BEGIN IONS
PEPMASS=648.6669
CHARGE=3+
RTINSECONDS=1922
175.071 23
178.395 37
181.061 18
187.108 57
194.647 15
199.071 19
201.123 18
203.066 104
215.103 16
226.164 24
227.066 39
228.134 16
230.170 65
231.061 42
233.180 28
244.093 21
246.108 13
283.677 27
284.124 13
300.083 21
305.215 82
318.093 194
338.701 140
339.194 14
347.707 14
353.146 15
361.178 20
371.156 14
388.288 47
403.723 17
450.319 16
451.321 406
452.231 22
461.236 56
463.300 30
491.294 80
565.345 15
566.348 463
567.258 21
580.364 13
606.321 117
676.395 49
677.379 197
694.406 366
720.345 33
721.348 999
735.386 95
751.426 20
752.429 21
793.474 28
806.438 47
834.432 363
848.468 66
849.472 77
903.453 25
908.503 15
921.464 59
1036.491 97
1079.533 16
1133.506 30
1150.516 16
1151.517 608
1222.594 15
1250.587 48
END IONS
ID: (tmtpro)-WDDISDDVQDK(tmtpro)
Assignment confidence: very strong, 99%
Other contenders: none
Modifications: a TMTpro tag on the N-terminus and a TMTpro tag on K11
Calculated mass: 1942.9769 Da
Precursor error: +1.0 ppm
Share of listed intensity explained: 85%
Cleavages seen: 10 of 10
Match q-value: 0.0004
Organism: Saccharomyces cerevisiae
Peak labels: 175.071 (internal SD-CO), 187.108 (internal DV-CO), 201.123 (internal IS), 203.066 (internal SD), 215.103 (internal DV), 226.164 (y1 2+), 228.134 (internal VQ), 231.061 (internal DD), 244.093 (internal QD), 283.677 (y2 2+), 300.083 (internal SDD-H2O), 305.215 (whole tag), 318.093 (internal SDD), 338.701 (y3-H2O 2+), 339.194 (y3-NH3 2+), 347.707 (y3 2+), 451.321 (y1), 463.300 (a1), 491.294 (b1), 566.348 (y2), 606.321 (b2), 676.395 (y3-H2O), 677.379 (y3-NH3), 694.406 (y3), 721.348 (b3), 793.474 (y4), 806.438 (a4), 834.432 (b4), 903.453 (b5-H2O), 908.503 (y5), 921.464 (b5), 1036.491 (b6), 1133.506 (b7-H2O), 1151.517 (b7), 1222.594 (a8), 1250.587 (b8)

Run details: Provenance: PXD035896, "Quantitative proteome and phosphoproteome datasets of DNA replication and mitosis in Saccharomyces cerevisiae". In terms of species, the sample is from Saccharomyces cerevisiae. The sample: strain: W303; material: cells; genotype: wild type; medium: YEPD (yeast extract, peptone, glucose); method: TMT isobaric labelling. Enzyme: trypsin. Fragmentation type: HCD.